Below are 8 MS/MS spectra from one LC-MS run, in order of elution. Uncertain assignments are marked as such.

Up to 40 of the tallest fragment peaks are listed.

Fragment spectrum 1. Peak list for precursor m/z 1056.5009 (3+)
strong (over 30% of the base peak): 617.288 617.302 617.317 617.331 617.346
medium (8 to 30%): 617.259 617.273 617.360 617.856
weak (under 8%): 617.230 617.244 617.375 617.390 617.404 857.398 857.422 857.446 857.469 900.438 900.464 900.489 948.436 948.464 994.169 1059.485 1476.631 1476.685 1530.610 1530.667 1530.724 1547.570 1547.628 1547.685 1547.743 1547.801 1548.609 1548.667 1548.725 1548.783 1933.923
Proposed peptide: unknown

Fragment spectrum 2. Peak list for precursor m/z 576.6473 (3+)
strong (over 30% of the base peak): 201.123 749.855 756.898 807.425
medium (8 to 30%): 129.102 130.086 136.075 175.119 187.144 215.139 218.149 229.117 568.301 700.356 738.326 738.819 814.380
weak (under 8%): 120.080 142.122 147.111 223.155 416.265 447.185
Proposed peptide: LTLQRPQVMEDQLR at M+1 (confidence 90%)
Fragment assignments: 756.898 y(12)++ | 807.425 y(13)++ | 175.119 y(1) | 187.144 a(2) | 700.356 y(11)++ | 215.139 b(2) | 416.265 y(3)

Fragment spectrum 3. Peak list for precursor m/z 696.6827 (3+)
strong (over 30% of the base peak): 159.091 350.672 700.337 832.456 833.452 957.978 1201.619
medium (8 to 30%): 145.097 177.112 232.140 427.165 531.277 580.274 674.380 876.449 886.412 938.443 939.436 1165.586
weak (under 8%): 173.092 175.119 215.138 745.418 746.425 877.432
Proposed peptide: TAYALRPEGIEWPQQDGR at M+1 (confidence 90%)
Fragment assignments: 700.337 y(6) | 957.978 y(16)++ | 159.091 imm W | 1201.619 b(11) | 350.672 y(6)++ | 145.097 a(2) | 232.140 y(2) | 876.449 y(15)++ | 886.412 y(7) | 175.119 y(1) | 173.092 b(2)

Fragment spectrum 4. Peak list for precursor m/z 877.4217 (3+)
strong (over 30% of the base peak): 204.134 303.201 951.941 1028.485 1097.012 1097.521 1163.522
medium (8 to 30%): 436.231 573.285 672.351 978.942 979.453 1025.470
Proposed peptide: GIQHHVTMPSRDALDEDFFEVGK at M+2 (confidence 35%); alternatively GIQHHVTMPSRDALEDDFFEVGK at M+2 (confidence 35%); alternatively GIQHHVTM(ox)PARDALDEDFFEVGK at M+2 (confidence 20%)
Fragment assignments (top candidate): 204.134 y(2) | 1097.521 y(19)++ M+1 | 1163.522 b(20)++ | 303.201 y(3) | 951.941 b(17)++ | 1028.485 y(18)++ | 1097.012 y(19)++ | 1025.470 b(18)++ | 573.285 b(5) | 672.351 b(6) | 978.942 y(17)++ | 436.231 b(4)

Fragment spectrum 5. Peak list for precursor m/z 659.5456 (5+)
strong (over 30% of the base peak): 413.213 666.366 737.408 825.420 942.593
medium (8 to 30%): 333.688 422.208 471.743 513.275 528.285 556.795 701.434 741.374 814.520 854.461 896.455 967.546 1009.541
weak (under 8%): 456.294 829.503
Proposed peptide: HAPHTLADVLGVWDRPYSLEQAVAPSAHVR at M+1 (confidence 60%); alternatively something unlisted (confidence 40%)
Fragment assignments: 666.366 y(6) | 737.408 y(7) | 422.208 b(8)++ | 556.795 b(11)++ | 471.743 b(9)++ | 333.688 y(6)++ | 528.285 b(10)++

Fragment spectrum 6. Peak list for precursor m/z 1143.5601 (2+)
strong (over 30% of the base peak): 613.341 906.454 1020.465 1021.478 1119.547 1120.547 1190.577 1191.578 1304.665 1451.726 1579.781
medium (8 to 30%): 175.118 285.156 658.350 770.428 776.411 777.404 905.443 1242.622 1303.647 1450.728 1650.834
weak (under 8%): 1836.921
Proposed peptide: GNLYDAAQFLAVDEYPNVQR at M+3 (confidence 80%); alternatively GNLYDAAQ(deam)FLAVDEYPNVQR at M+2 (confidence 20%)
Fragment assignments (top candidate): 613.341 y(5) | 1191.578 y(10) M+1 | 1120.547 y(9) M+1 | 1190.577 y(10) | 1451.726 y(12) M+1 | 1020.465 y(8) | 906.454 y(7) M+1 | 1119.547 y(9) | 285.156 b(3) | 1450.728 y(12) | 1303.647 y(11) | 175.118 y(1) | 905.443 y(7) | 776.411 y(6)

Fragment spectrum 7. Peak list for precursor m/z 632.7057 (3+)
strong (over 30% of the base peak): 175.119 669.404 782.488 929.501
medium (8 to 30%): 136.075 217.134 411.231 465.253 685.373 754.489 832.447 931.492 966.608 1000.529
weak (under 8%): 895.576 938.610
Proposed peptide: IRLGAGTIIAPFWNPIR at M+1 (confidence 45%); alternatively IRLGAGTLIAPFWNPIR at M+1 (confidence 45%)
Fragment assignments (top candidate): 929.501 y(7) | 782.488 b(8) | 175.119 y(1) | 669.404 b(7) | 465.253 y(7)++ | 685.373 y(5) | 966.608 b(10) | 754.489 a(8) | 832.447 y(6) | 1000.529 y(8) | 895.576 b(9) | 938.610 a(10)

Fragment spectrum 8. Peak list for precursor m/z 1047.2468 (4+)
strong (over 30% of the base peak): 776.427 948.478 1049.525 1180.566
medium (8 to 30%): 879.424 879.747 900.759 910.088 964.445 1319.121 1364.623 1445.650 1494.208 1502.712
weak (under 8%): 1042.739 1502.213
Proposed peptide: QVEQSLHRFEEEIAERPEVMEC(cam)YLMTGDPDYLLR at M+3 (confidence 50%); alternatively QVEQALHRFEEEIAERPEVM(ox)EC(cam)YLMTGDPDYLLR at M+3 (confidence 5%); alternatively something unlisted (confidence 45%)
Fragment assignments (top candidate): 776.427 y(6) | 1049.525 y(9) | 948.478 y(8) | 1180.566 y(10) | 1502.712 b(24)++ M+1 | 1445.650 b(23)++ | 1502.213 b(24)++

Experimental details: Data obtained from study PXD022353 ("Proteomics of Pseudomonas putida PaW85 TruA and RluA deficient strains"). The specimen is from Pseudomonas putida KT2440. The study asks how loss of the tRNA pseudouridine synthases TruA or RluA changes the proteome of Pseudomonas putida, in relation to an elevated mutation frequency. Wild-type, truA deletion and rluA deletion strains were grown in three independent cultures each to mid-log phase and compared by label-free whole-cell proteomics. Recorded for this sample: strain: PaW85 (KT2440 isogenic); material: whole cells; genotype: truA deletion; medium: M9 glucose + casamino acids; time: mid-log phase. Enzyme: trypsin. Measurements were performed with LTQ Orbitrap XL as the instrument.